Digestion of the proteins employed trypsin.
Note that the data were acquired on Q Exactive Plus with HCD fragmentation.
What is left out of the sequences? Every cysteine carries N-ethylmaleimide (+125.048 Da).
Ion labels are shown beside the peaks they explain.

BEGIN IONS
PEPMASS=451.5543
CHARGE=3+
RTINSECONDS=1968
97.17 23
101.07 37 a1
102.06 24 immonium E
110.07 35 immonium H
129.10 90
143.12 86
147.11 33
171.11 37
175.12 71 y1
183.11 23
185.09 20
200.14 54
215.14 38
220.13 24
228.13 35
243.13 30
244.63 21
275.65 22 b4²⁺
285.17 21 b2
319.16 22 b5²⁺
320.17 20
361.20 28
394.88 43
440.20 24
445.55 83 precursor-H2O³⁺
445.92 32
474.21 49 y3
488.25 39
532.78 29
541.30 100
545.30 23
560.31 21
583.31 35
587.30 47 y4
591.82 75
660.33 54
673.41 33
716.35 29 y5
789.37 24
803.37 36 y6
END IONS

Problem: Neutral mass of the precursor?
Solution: Taking the proton mass 1.00728 off the m/z and then multiplying by 3 gives 1351.641 Da.

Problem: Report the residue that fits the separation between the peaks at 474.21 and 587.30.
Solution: Difference 113.09, in line with leucine or isoleucine (L/I) (residue mass 113.08).

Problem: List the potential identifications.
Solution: QRHQSELACR (almost certain)

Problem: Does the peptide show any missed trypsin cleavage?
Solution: The number of missed sites is 1: after R2.

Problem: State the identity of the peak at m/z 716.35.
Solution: That peak, m/z 716.35, is y5: the last 5 residues (ELACR), charge 1+.

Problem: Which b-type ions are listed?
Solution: b2, b4 and b5.